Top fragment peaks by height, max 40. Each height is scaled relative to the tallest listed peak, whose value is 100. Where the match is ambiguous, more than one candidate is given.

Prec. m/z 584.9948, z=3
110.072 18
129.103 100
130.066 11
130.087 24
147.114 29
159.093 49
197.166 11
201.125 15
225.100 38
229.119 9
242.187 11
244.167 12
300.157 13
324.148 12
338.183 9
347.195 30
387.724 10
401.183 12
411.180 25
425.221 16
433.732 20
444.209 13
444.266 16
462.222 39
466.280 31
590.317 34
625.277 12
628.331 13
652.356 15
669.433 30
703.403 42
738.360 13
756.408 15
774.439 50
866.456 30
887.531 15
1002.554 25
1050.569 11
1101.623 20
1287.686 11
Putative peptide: KLSHWVDIALKDAEK
Chance of being right: 99%
Mods: none | Chemical formula: C80H129N21O23 | Mass error: +3.2 ppm | Organism: Homo sapiens | Neutral mass: 1751.963 Da
Fragment matches: 129.10 = y1-H2O; 774.44 = y7; 159.09 = imm W; 703.40 = y6; 462.22 = y4; 225.10 = internal SH; 590.32 = y5; 466.28 = b4; 347.20 = y3; 866.46 = b7; 147.11 = y1; 411.18 = internal SHW; 1002.55 = y9; 130.09 = y1-NH3; 433.73 = b7^2; 1101.62 = y10; 110.07 = imm H; 444.27 = y8^2; 425.22 = b7-NH3^2; 887.53 = y8; 201.13 = internal LS; 756.41 = y13^2; 652.36 = b5; 300.16 = internal DIA; 444.21 = y4-H2O; 324.15 = internal HW; 401.18 = internal WVD; 130.07 = y2-NH3^2; 242.19 = b2; 1050.57 = b9; 387.72 = y7^2; 338.18 = internal LSH; 229.12 = internal DI

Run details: Sample species: Homo sapiens. Method used for fragmentation: HCD.